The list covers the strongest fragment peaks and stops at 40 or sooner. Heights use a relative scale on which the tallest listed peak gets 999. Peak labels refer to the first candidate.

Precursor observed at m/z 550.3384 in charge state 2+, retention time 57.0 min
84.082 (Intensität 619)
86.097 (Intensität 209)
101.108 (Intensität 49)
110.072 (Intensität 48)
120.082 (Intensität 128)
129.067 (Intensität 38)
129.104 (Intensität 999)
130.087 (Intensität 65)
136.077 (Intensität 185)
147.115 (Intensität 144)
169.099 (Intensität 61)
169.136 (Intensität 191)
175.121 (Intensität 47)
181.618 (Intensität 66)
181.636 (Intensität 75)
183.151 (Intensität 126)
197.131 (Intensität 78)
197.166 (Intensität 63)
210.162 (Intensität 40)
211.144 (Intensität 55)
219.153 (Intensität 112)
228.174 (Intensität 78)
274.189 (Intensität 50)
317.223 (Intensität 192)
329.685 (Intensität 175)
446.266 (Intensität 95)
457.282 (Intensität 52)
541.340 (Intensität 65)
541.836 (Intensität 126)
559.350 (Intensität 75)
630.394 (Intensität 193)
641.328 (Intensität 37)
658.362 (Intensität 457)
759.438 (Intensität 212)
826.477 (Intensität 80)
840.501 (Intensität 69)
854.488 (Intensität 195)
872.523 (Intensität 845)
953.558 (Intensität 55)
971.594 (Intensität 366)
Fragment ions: [(147.12, "y(1) +K"), (317.22, "y(3) +GL"), (446.27, "y(4) +E"), (559.35, "y(5) +L"), (630.39, "y(6) +A"), (759.44, "y(7) +E"), (872.52, "y(8) +L"), (971.59, "y(9) +V"), (228.17, "b(2) +KV"), (541.34, "b(5) +LEA"), (840.50, "b(8) +LEG"), (129.10, "y(1)-H2O"), (130.09, "y(1)-NH3"), (210.16, "b(2)-H2O"), (211.14, "b(2)-NH3"), (101.11, "a(1)"), (541.84, "precursor-NH3 2+"), (84.08, "imm K-NH3"), (86.10, "imm L/I")]
Peptide matches:
* KVLEALEGLK | 99%
Monoisotopic mass: 1098.6649 Da
Share of listed intensity explained: 66%
Backbone bonds with an ion: 9 of 9
Observed mass: 1098.662 Da

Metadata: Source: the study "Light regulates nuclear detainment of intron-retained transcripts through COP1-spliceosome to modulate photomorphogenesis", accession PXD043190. The sample was sourced from Arabidopsis thaliana. Experimental condition: genotype: DCS2 overexpression (YFP tag); treatment: immunoprecipitation bait DCS2 (YFP tag). Peptides were produced with trypsin as the protease. The peptide ions were fragmented by HCD; the mass spectrometer was Orbitrap Fusion.